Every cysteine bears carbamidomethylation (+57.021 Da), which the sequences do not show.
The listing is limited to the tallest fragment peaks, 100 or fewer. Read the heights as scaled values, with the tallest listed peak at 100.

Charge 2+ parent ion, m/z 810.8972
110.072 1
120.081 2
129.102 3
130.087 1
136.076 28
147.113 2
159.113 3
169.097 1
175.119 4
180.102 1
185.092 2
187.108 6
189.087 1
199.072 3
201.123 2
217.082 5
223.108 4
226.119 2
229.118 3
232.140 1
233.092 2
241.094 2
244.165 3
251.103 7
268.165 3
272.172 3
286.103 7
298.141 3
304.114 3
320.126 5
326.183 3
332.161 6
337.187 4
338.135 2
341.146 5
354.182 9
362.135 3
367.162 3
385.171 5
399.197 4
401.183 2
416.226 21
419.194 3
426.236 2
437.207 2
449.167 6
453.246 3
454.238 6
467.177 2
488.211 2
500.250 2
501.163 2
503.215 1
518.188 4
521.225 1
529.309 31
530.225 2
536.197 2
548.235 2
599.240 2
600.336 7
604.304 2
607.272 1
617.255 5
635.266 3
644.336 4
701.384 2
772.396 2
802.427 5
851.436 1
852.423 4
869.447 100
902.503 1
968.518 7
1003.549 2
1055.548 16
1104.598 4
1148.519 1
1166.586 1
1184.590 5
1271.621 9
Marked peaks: {"y1": 175.119, "y2": 232.140, "y4": 416.226, "y5": 529.309, "y6": 644.336, "y7": 772.396, "y8": 869.447, "y9": 968.518, "y10": 1055.548, "y11": 1184.590, "y12": 1271.621, "b2": 187.108, "b4": 437.207, "y4-NH3": 399.197, "y8-H2O": 851.436, "y8-NH3": 852.423, "y11-H2O": 1166.586, "b2-H2O": 169.097, "b3-H2O": 332.161, "b4-H2O": 419.194, "b5-H2O": 548.235, "b6-H2O": 635.266, "a2": 159.113, "PS internal": 185.092, "SE-CO internal": 189.087, "SE-H2O internal": 199.072, "DL-CO internal": 201.123, "SE internal": 217.082, "SY-CO internal": 223.108, "PQ internal": 226.119, "DL internal": 229.118, "SY-H2O internal": 233.092, "SY internal": 251.103, "SES-H2O internal": 286.103, "SES internal": 304.114, "SYS-H2O internal": 320.126, "SYS internal": 338.135, "PQD internal": 341.146, "SYSE internal": 467.177, "immonium Y": 136.076}
Likeliest peptide: VSYSESVPQDLPSGR [very strong, 99%]
Modifications: none; Molecular formula: C69H109N19O26; Calculated monoisotopic mass: 1619.7791 Da; Error: +0.5 ppm; Intensity explained: 73%; Bonds covered: 12 of 14

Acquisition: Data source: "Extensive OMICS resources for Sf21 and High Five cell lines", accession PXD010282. Species listed for the study: Spodoptera frugiperda and Trichoplusia ni. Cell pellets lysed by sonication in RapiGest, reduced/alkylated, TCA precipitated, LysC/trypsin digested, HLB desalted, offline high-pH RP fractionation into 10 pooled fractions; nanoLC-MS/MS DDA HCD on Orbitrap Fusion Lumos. Recorded for this sample: strain: Sf21; material: cells; extract: tryptic peptides, high pH reversed-phase prefractionated; method: MaxQuant Andromeda peak list, HCD FTMS. Digestion protease: trypsin. Fragment m/z values are singly charged equivalents where a charge could be assigned, and as recorded otherwise.